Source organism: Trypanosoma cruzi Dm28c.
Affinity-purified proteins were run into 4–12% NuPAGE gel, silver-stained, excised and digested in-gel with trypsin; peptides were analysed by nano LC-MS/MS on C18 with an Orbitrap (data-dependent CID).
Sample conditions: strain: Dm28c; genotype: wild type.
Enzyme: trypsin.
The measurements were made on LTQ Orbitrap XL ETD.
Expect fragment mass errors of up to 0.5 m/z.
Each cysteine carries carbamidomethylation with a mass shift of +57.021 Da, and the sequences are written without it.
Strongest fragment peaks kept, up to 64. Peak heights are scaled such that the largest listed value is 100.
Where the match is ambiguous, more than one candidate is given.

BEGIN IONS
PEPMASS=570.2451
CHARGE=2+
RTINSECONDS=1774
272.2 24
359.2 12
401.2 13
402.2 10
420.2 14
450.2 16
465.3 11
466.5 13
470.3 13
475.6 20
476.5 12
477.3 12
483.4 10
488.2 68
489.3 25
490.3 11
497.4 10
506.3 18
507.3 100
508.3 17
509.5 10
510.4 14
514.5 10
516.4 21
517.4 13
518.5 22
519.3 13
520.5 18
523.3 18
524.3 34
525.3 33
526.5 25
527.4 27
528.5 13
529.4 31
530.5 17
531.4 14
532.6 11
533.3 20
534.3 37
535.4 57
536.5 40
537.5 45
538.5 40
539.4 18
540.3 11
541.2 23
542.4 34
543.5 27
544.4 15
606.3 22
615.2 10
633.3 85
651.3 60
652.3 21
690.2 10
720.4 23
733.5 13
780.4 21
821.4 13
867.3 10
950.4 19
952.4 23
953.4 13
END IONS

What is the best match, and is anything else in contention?
[Acetyl]-M[Oxidation]ETNVGM[Oxidation]QR, 0.99

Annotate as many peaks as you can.
b3: 420.2
y3: 450.2
y4: 507.3
y4 isotope: 508.3
b4: 534.3
y5: 606.3
b5: 633.3
b6: 690.2
y6: 720.4
y7: 821.4
y8: 950.4

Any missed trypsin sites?
No site was missed.

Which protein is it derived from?
Putative cytoskeleton associated protein (C4B63_76g22, A0A2V2UYF6), residues 1 to 9.